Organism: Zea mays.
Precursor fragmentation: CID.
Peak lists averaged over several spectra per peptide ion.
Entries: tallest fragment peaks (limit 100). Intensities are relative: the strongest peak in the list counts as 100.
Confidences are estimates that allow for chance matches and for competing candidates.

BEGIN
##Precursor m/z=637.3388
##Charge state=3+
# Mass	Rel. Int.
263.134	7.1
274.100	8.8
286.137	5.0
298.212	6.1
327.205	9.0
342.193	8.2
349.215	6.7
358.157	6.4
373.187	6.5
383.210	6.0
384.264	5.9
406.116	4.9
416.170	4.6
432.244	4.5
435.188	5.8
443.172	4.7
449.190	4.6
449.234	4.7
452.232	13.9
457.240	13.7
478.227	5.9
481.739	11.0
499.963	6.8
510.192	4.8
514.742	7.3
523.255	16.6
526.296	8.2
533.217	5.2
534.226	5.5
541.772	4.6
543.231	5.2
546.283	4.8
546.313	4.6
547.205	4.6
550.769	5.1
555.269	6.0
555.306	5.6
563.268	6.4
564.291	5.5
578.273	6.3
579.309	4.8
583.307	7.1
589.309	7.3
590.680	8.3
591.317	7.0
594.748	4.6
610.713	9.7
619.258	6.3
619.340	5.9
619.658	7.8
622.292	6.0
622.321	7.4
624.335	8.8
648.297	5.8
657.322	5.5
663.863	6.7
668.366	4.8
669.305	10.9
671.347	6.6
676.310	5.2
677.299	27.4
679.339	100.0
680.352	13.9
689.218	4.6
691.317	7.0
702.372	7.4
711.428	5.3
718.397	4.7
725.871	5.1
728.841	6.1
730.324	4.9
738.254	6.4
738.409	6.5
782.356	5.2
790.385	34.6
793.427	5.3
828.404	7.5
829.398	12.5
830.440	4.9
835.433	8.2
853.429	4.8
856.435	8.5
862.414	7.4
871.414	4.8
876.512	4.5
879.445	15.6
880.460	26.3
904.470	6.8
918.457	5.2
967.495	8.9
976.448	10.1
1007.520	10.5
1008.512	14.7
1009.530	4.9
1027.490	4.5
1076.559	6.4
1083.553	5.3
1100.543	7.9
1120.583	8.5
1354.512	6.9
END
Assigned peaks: 523.255: y4, 622.321: y5, 679.339: y6, 879.445: y8, 1007.520: y9, 1120.583: y10, 738.409: y13 2+, 263.134: b2, 435.188: b4, 677.299: b6, 790.385: b7, 862.414: y8-NH3, 1100.543: b10-H2O, 286.137: int. GDL, 358.157: int. DLE, 680.352: y6 isotope
Top candidate: YVGDLEILQSLGVNAYR (confidence 99%)
PTMs: none; Molecular formula: C86H136N22O27; Calculated monoisotopic mass: 1908.9945 Da; Explained intensity: 33%; Backbone bonds with an ion: 9 of 16; Order not shown by the fragments: Y1-V2, G3-D4, L5-E6, S10-L11, N14-R17